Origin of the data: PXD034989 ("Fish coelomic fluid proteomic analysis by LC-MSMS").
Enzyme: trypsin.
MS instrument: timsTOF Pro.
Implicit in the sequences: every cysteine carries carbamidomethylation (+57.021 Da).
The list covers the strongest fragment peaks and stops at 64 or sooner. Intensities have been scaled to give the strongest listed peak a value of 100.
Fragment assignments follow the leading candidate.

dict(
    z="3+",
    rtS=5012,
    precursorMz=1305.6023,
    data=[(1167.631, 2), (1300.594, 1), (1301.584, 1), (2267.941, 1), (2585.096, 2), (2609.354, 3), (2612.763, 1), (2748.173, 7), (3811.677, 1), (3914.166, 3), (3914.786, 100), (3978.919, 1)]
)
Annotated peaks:
y11	1167.631
b20	2267.941
b23	2585.096
b24	2748.173
p	3914.786
Peptide candidates:
* VPPEHSQACTTYSEDTDVSYGFLYPPELALSPESK (toss-up)